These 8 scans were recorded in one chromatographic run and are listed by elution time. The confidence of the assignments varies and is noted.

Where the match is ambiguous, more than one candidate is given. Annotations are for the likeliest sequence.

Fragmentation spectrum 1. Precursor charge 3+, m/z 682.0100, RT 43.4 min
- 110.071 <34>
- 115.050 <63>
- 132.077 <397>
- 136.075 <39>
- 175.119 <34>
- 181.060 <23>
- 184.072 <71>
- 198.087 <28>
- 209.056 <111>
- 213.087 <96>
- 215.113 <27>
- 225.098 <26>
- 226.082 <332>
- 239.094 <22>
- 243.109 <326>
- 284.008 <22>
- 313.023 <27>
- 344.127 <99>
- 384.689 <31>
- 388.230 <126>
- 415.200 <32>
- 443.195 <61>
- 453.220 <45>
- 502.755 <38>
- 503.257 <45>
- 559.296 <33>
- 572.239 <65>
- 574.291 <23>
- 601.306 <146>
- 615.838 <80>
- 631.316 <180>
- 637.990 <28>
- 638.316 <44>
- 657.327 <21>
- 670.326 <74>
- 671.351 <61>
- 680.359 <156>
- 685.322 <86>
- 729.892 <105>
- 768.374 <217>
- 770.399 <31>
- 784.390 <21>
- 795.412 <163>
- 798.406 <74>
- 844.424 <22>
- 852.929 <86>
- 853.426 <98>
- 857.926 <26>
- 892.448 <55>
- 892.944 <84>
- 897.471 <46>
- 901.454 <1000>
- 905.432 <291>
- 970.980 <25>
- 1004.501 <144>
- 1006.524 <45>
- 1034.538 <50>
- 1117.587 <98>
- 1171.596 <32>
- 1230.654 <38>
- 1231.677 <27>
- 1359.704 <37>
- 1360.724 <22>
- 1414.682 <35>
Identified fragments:
m/z 175.12: y1+
m/z 388.23: y3+
m/z 503.26: y4+
m/z 574.29: y5+
m/z 631.32: y6+
m/z 768.37: y7+
m/z 384.69: y7++
m/z 905.43: y8+
m/z 453.22: y8++
m/z 1004.50: y9+
m/z 502.76: y9++
m/z 1117.59: y10+
m/z 559.30: y10++
m/z 615.84: y11++
m/z 1359.70: y12+
m/z 680.36: y12++
m/z 729.89: y13++
m/z 795.41: y14++
m/z 852.93: y15++
m/z 901.45: y16++
m/z 601.31: y16+++
m/z 243.11: b2+
m/z 671.35: y12-H2O++
m/z 892.45: y16-H2O++
m/z 892.94: y16-NH3++
m/z 225.10: b2-H2O+
m/z 226.08: b2-NH3+
m/z 215.11: a2+
m/z 213.09: int PD
m/z 344.13: int PDM
m/z 443.20: int PDMV
m/z 572.24: int PDMVE
m/z 685.32: int PDMVEL
m/z 110.07: imm H
m/z 853.43: y15++ 13C
Possible identities:
1) NQPDMVELLVHHGADVNR: 90%
Protein's organism: Homo sapiens

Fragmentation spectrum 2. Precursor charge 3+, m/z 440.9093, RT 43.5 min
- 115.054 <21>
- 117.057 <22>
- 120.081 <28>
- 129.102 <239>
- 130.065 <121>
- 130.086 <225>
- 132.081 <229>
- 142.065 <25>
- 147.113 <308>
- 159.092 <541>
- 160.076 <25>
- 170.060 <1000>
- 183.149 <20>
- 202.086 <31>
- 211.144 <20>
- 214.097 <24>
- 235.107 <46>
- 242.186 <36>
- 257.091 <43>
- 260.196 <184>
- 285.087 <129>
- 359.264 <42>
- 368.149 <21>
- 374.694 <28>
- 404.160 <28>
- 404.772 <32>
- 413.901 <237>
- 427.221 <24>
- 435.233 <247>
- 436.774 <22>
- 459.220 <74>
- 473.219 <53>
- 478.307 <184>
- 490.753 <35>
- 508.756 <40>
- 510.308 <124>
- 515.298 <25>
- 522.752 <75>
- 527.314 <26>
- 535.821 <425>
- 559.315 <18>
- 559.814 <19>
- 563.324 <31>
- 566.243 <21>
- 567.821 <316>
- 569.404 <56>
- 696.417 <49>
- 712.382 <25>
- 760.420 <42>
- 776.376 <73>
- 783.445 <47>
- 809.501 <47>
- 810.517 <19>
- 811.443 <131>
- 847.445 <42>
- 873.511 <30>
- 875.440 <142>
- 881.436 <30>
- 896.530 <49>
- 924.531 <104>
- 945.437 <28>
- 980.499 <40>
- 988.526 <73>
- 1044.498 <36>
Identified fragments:
m/z 147.11: y1+
m/z 260.20: y2+
m/z 359.26: y3+
m/z 569.40: y5+
m/z 436.77: y7++
m/z 510.31: y8++
m/z 567.82: y9++
m/z 129.10: y1-H2O+
m/z 130.09: y1-NH3+
m/z 242.19: y2-H2O+
m/z 404.77: y7-CH4SO++
m/z 478.31: y8-CH4SO++
m/z 535.82: y9-CH4SO++
m/z 368.15: b5-NH3++
m/z 945.44: b7-NH3+
m/z 473.22: b7-NH3++
m/z 1044.50: b8-NH3+
m/z 522.75: b8-NH3++
m/z 435.23: prec-NH3+++
m/z 566.24: int DFM(+15.99)R
m/z 120.08: imm F
m/z 159.09: imm W
Possible identities:
1) WDFM(+15.99)RPIVLK: 99%
Protein's organism: Homo sapiens

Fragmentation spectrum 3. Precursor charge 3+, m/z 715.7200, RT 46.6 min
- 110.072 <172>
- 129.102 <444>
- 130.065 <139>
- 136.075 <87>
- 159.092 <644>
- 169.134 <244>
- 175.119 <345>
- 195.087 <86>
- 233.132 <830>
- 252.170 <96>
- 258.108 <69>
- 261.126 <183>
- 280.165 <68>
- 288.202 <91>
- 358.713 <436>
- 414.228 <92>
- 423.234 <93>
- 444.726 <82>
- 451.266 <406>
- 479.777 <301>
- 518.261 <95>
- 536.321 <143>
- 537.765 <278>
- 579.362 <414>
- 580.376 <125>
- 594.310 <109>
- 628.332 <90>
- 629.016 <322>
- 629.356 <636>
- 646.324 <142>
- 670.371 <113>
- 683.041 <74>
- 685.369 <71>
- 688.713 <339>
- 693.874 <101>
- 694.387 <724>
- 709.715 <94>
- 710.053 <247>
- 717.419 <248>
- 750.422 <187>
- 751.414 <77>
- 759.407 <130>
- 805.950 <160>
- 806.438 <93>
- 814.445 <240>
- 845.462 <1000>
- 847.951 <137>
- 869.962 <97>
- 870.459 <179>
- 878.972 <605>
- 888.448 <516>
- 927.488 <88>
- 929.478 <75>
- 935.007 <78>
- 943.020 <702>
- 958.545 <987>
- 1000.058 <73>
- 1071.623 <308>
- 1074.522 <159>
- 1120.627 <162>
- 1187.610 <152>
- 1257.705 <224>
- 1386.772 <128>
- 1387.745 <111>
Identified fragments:
m/z 175.12: y1+
m/z 288.20: y2+
m/z 451.27: y3+
m/z 579.36: y4+
m/z 358.71: y5++
m/z 845.46: y6+
m/z 423.23: y6++
m/z 958.55: y7+
m/z 479.78: y7++
m/z 1071.62: y8+
m/z 536.32: y8++
m/z 1257.71: y9+
m/z 629.36: y9++
m/z 693.87: y10++
m/z 750.42: y11++
m/z 814.45: y12++
m/z 878.97: y13++
m/z 943.02: y14++
m/z 629.02: y14+++
m/z 261.13: b2+
m/z 518.26: b4+
m/z 646.32: b5+
m/z 759.41: b6+
m/z 888.45: b7+
m/z 444.73: b7++
m/z 1074.52: b8+
m/z 537.77: b8++
m/z 1187.61: b9+
m/z 594.31: b9++
m/z 847.95: b13++
m/z 929.48: b14++
m/z 414.23: y6-H2O++
m/z 685.37: y10-NH3++
m/z 869.96: y13-H2O++
m/z 870.46: y13-NH3++
m/z 233.13: a2+
m/z 694.39: prec-CH4SO+++
m/z 709.72: prec-H2O+++
m/z 710.05: prec-NH3+++
m/z 258.11: int EQ
m/z 110.07: imm H
m/z 136.08: imm Y
m/z 159.09: imm W
Possible identities:
1) M(+15.99)IKEQIEWLIEHKYIR: 99%
Protein's organism: Homo sapiens

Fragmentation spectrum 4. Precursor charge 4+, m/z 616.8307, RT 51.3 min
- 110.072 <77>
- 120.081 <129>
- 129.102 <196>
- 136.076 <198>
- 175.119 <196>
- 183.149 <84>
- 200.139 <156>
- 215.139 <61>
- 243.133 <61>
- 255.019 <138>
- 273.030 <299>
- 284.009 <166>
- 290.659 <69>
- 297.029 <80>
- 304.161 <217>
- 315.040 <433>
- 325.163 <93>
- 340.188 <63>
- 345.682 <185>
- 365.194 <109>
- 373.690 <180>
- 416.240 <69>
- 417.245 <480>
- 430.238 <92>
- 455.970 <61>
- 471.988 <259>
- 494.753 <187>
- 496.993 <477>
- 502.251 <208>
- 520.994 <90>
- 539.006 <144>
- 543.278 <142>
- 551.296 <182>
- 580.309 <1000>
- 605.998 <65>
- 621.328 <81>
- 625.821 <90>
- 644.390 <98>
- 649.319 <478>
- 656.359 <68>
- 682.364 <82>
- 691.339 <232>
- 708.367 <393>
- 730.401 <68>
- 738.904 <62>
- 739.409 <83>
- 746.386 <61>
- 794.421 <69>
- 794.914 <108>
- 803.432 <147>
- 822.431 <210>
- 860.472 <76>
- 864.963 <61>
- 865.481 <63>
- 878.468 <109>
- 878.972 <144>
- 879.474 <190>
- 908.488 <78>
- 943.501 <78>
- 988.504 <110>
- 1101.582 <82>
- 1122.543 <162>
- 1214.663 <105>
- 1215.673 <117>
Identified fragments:
m/z 175.12: y1+
m/z 304.16: y2+
m/z 417.25: y3+
m/z 580.31: y4+
m/z 290.66: y4++
m/z 708.37: y5+
m/z 878.47: y7+
m/z 1122.54: y9+
m/z 625.82: y10++
m/z 682.36: y11++
m/z 738.90: y12++
m/z 803.43: y13++
m/z 908.49: y15++
m/z 606.00: y15+++
m/z 365.19: b3+
m/z 502.25: b4+
m/z 649.32: b5+
m/z 325.16: b5++
m/z 373.69: b6++
m/z 988.50: b8+
m/z 494.75: b8++
m/z 1101.58: b9+
m/z 551.30: b9++
m/z 1214.66: b10+
m/z 822.43: b14++
m/z 878.97: b15++
m/z 691.34: y5-NH3+
m/z 345.68: y5-H2O++
m/z 860.47: y7-H2O+
m/z 730.40: y12-NH3++
m/z 794.42: y13-H2O++
m/z 794.91: y13-NH3++
m/z 200.14: a2+
m/z 621.33: a5+
m/z 215.14: int LE-CO
m/z 243.13: int LE
m/z 340.19: int PLE
m/z 110.07: imm H
m/z 120.08: imm F
m/z 136.08: imm Y
m/z 739.41: y12++ 13C
m/z 879.47: b15++ 13C
m/z 1215.67: b10+ 13C
Possible identities:
1) NLHHFPLELLKDEGLQYLER: 99%
Protein's organism: Homo sapiens

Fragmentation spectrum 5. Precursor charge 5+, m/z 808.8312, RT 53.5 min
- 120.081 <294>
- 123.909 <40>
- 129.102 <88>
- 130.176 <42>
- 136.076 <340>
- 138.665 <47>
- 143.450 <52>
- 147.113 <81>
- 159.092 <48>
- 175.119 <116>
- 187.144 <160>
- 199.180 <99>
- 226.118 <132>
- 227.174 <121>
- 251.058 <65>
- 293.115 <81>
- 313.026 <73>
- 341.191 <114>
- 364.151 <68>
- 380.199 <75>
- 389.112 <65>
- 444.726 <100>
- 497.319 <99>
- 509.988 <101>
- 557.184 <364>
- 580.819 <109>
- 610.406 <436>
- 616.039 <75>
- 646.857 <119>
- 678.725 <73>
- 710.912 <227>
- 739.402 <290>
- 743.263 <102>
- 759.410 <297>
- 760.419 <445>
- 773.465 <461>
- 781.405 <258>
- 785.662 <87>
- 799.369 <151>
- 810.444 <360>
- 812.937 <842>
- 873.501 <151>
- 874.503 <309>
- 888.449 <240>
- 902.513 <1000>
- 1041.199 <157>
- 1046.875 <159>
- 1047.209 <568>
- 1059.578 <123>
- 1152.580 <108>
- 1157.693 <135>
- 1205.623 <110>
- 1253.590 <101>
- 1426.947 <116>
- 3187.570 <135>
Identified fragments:
m/z 147.11: y1+
m/z 739.40: y13++
m/z 812.94: y14++
m/z 1046.88: y28+++
m/z 497.32: b4+
m/z 610.41: b5+
m/z 773.47: b6+
m/z 902.51: b7+
m/z 129.10: y1-H2O+
m/z 580.82: y10-NH3++
m/z 364.15: int DFT
m/z 120.08: imm F
m/z 136.08: imm Y
m/z 1047.21: y28+++ 13C
Possible identities:
1) RQVLLYEPQVNSPKDFTEGTLFSVNQEFSLIKNAK: 60%

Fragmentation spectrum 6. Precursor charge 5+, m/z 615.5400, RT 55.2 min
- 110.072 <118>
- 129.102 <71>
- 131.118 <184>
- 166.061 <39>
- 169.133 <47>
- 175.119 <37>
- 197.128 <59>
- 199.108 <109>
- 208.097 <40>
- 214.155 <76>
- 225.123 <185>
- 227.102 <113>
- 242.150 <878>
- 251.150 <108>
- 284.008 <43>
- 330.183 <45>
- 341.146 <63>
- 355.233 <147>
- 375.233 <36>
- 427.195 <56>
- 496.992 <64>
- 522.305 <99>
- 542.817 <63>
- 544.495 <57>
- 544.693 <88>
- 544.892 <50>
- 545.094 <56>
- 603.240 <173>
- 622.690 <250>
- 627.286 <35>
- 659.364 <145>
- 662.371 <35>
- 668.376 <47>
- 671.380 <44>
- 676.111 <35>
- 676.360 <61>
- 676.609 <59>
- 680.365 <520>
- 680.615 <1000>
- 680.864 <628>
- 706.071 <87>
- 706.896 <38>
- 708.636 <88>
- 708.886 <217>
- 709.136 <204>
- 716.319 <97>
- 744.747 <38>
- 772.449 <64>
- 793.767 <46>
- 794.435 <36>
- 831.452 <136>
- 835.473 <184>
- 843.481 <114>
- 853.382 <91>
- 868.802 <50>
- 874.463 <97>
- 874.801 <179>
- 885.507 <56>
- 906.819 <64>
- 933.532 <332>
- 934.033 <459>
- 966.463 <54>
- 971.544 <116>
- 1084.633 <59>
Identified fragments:
m/z 175.12: y1+
m/z 375.23: y3+
m/z 522.31: y4+
m/z 659.36: y5+
m/z 330.18: y5++
m/z 772.45: y6+
m/z 843.48: y7+
m/z 971.54: y8+
m/z 1084.63: y9+
m/z 542.82: y9++
m/z 671.38: y11++
m/z 706.90: y12++
m/z 835.47: y15++
m/z 933.53: y17++
m/z 622.69: y17+++
m/z 668.38: y18+++
m/z 706.07: y19+++
m/z 831.45: y22+++
m/z 874.46: y23+++
m/z 906.82: y24+++
m/z 544.50: y24^5
m/z 242.15: b2+
m/z 355.23: b3+
m/z 662.37: y11-H2O++
m/z 225.12: b2-NH3+
m/z 214.16: a2+
m/z 341.15: int PEN
m/z 603.24: int PENFD
m/z 716.32: int PENFDI
m/z 110.07: imm H
m/z 544.69: y24^5 13C
m/z 544.89: y24^5 13C2
m/z 545.09: y24^5 13C3
m/z 874.80: y23+++ 13C
m/z 934.03: y17++ 13C
Possible identities:
1) LQLPENFDIHPVGSLAEKIQALHFSLR as its M+1 isotope: 90%
Protein's organism: Homo sapiens

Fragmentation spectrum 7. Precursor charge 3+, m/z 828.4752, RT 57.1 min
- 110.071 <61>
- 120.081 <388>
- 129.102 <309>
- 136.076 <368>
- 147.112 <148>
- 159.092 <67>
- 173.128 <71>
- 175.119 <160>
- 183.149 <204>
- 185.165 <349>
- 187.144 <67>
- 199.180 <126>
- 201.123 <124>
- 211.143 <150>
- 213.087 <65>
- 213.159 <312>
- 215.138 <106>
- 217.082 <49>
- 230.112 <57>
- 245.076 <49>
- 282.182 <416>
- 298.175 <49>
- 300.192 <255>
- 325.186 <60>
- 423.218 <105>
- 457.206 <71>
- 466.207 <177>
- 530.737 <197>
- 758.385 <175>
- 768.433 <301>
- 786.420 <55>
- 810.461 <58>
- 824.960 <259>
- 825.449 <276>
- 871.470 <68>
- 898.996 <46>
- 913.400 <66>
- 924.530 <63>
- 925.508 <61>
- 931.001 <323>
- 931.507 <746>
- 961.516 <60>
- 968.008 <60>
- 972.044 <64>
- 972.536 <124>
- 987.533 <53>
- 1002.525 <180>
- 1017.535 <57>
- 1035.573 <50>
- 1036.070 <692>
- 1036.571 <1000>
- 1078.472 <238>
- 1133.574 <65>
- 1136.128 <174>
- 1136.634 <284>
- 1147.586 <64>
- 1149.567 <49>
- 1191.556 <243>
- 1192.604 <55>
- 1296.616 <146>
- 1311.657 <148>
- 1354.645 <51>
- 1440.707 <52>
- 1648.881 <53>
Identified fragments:
m/z 147.11: y1+
m/z 758.39: y5+
m/z 871.47: y6+
m/z 824.96: y12++
m/z 931.00: y14++
m/z 987.53: y15++
m/z 1036.07: y16++
m/z 1136.13: y18++
m/z 213.16: b2+
m/z 300.19: b3+
m/z 129.10: y1-H2O+
m/z 282.18: b3-H2O+
m/z 185.17: a2+
m/z 298.18: int SLP
m/z 136.08: imm Y
m/z 1036.57: y16++ 13C
m/z 1136.63: y18++ 13C
Possible identities:
1) VLSLPLPDPLKYYLLYYREK: 90%
Protein's organism: Homo sapiens

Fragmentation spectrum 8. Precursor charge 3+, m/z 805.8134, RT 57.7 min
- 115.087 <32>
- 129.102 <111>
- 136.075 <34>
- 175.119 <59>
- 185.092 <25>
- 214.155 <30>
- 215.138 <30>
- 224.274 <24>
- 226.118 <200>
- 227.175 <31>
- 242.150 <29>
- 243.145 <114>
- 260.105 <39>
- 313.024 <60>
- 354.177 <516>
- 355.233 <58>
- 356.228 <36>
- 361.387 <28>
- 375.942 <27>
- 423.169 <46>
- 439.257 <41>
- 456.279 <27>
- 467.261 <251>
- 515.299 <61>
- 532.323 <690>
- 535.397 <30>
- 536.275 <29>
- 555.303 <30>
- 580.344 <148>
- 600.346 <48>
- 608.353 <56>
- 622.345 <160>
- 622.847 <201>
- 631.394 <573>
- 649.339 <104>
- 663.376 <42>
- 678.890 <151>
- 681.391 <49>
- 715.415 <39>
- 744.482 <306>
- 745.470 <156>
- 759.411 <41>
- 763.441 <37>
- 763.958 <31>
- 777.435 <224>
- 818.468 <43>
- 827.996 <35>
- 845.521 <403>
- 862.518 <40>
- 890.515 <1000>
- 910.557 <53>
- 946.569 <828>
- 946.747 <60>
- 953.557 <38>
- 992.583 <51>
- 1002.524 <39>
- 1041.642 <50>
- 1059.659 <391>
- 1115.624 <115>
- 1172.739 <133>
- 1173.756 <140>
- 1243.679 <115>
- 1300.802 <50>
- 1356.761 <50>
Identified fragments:
m/z 175.12: y1+
m/z 532.32: y4+
m/z 631.39: y5+
m/z 744.48: y6+
m/z 845.52: y7+
m/z 946.57: y8+
m/z 1059.66: y9+
m/z 1172.74: y10+
m/z 1300.80: y11+
m/z 777.44: b6+
m/z 890.52: b7+
m/z 1115.62: b9+
m/z 1243.68: b10+
m/z 622.35: b10++
m/z 1356.76: b11+
m/z 678.89: b11++
m/z 515.30: y4-NH3+
m/z 1041.64: y9-H2O+
m/z 759.41: b6-H2O+
m/z 862.52: a7+
m/z 214.16: int QL-CO
m/z 215.14: int LT
m/z 226.12: int PQ
m/z 227.18: int LI
m/z 242.15: int QL
m/z 260.11: int MQ
m/z 354.18: int PQQ
m/z 355.23: int QLI
m/z 423.17: int YMQ
m/z 456.28: int QLLT
m/z 467.26: int IPQQ
m/z 580.34: int PQQLL
m/z 681.39: int PQQLLT
m/z 136.08: imm Y
m/z 622.85: b10++ 13C
Possible identities:
1) KLYMQLIPQQLLTTLVPLFR: 99%
Protein's organism: Homo sapiens

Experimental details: Organism: Homo sapiens. The sample was digested using trypsin. The experiment used HCD for fragmentation.